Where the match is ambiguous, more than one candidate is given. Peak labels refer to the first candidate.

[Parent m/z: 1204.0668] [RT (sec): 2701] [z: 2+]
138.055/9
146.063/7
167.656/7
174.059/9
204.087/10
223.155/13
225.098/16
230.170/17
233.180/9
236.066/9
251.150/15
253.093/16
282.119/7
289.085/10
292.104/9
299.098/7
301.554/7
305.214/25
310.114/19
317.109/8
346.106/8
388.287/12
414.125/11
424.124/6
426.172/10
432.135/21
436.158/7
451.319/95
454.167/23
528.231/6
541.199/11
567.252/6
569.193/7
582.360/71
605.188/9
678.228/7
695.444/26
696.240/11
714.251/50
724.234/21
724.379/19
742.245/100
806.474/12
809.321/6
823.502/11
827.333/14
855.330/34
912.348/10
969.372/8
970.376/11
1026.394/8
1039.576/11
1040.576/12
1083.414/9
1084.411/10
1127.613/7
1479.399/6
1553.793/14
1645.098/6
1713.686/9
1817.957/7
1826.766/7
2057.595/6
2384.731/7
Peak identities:
| m/z | ion |
|---|---|
| 146.06 | a1 |
| 174.06 | b1 |
| 223.16 | HL-CO internal |
| 225.10 | DH-CO internal |
| 251.15 | HL internal |
| 253.09 | DH internal |
| 289.09 | b2 |
| 305.21 | cleaved tag |
| 310.11 | GDH internal |
| 317.11 | DGSG internal |
| 346.11 | b3 |
| 451.32 | y1 |
| 582.36 | y2 |
| 605.19 | b6 |
| 695.44 | y3 |
| 714.25 | a7 |
| 724.23 | b7-H2O |
| 742.25 | b7 |
| 806.47 | y4-NH3 |
| 823.50 | y4 |
| 827.33 | a8 |
| 855.33 | b8 |
| 912.35 | b9 |
| 969.37 | b10 |
| 1026.39 | b11 |
| 1039.58 | y6 |
| 1040.58 | y6 13C |
| 1083.41 | b12 |
| 1084.41 | b12 13C |
Shortlist:
- [Acetyl]-MDGSGDHLGGGGPTSSEQIMK[TMTpro] (confidence 0.99)
Modifications: acetylation on the N-terminus and a TMTpro tag on K21
Elemental formula: C92[13C]7H160N26[15N]2O37S2
Calculated monoisotopic mass: 2406.1116 Da
Mass error: +3.1 ppm
Intensity explained: 66%
Backbone bonds with an ion: 15 of 20
From protein: Apoptosis regulator BAX (rCG_54570, A6JB36)
Protein positions: 1-21
Precursor neutral mass: 2406.119 Da

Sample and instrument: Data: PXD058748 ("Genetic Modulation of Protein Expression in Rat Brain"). Sample from Rattus norvegicus. Recorded for this sample: material: whole brain. Protease: trypsin. Mass spectrometer Orbitrap Fusion, fragmentation HCD.